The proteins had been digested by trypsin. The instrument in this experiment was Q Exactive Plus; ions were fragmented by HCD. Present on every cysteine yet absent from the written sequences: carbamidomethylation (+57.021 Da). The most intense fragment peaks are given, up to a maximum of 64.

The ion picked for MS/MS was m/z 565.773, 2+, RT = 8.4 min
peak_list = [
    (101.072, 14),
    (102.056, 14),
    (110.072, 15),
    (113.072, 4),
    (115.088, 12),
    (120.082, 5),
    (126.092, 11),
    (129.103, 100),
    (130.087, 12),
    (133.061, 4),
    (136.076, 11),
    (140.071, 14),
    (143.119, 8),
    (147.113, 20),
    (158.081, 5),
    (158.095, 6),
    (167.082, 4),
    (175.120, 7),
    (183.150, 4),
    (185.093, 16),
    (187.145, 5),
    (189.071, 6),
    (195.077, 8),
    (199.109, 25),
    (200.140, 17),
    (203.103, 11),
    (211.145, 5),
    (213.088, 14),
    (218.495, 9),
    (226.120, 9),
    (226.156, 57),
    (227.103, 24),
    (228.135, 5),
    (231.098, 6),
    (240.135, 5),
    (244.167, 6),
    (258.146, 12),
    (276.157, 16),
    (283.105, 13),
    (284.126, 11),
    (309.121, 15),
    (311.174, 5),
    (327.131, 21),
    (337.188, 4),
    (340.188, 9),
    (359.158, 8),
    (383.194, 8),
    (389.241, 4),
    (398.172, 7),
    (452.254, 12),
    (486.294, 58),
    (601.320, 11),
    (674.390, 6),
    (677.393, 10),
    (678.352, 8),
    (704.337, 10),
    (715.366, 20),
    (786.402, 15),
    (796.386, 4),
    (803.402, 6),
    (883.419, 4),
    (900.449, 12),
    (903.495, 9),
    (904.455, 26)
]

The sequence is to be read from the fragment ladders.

Given a precursor m/z of 565.773 and a charge of 2+, the neutral mass equals 1129.531 Da.

Start at 19.018 (water plus a proton) and follow the y series from the C-terminus:
y1 147.113: +128.095 = K
y2 276.157: +129.044 = E
y3 389.241: +113.084 = L/I
y4 486.294: +97.053 = P
y5 601.320: +115.026 = D
y6 715.366: +114.046 = N
y7 786.402: +71.036 = A
y8 900.449: +114.047 = N
Delta (MH+ - last y): 230.09 = a gap that fits E + T, or M + V (order open)

Putting the steps together: (230.09 Da)NANDPLEK. This is not a full sequence. Each L may be isoleucine.

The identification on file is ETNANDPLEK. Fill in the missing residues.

Gap 230.09 -> ET (230.090)
Peptide mass: 1129.525 Da (calculated).

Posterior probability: 0.99
Matched peaks: 147.11 -> y1 +K, 276.16 -> y2 +E, 389.24 -> y3 +L, 486.29 -> y4 +P, 601.32 -> y5 +D, 715.37 -> y6 +N, 786.40 -> y7 +A, 900.45 -> y8 +N, 231.10 -> b2 +ET, 129.10 -> y1-H2O, 130.09 -> y1-NH3, 258.15 -> y2-H2O, 883.42 -> y8-NH3, 213.09 -> b2-H2O, 327.13 -> b3-H2O, 398.17 -> b4-H2O, 102.06 -> a1, 203.10 -> a2, 340.19 -> int. PLE